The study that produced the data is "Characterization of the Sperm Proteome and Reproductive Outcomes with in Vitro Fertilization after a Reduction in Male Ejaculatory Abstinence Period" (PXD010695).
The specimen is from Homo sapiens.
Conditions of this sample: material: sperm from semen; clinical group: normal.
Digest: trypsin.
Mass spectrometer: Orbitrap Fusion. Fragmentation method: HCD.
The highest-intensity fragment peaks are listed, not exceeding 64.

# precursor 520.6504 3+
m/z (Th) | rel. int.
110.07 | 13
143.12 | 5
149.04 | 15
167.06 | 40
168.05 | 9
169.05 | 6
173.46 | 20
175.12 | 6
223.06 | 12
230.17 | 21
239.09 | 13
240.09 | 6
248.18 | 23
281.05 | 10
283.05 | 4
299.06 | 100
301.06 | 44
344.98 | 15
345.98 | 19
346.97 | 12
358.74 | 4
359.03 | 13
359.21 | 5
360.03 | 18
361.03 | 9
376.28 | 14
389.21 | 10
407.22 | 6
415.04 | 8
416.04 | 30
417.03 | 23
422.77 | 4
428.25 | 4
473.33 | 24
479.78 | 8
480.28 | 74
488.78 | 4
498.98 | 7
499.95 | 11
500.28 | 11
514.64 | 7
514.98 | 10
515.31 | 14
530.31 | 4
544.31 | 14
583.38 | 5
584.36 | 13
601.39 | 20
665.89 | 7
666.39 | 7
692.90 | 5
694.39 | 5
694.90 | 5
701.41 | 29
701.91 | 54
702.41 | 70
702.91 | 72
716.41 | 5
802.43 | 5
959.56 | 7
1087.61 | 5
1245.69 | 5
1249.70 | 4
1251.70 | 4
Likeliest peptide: (+229.16)-EK(+229.16)QDQPK(+229.16) (prob. 99%)
Mods: a TMT 6/10/11-plex tag on the N-terminus, a TMT 6/10/11-plex tag on K2 and a TMT 6/10/11-plex tag on K7
Calculated monoisotopic mass: 1558.9287 Da
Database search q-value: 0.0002
From protein: Lamin tail domain-containing protein 1 (LMNTD1, Q8N9Z9)
Position in protein: 295-301
Species: Homo sapiens
Assignments: 230.17 [whole tag] | 358.74 [b2(2+)] | 359.21 [b1] | 376.28 [y1] | 422.77 [b3(2+)] | 473.33 [y2] | 480.28 [b4(2+)] | 514.64 [prec-H2O(3+)] | 514.98 [prec-NH3(3+)] | 515.31 [prec-NH3(3+) iso1] | 544.31 [b5(2+)] | 583.38 [y3-H2O] | 584.36 [y3-NH3] | 601.39 [y3] | 716.41 [y4] | 959.56 [b4] | 1087.61 [b5]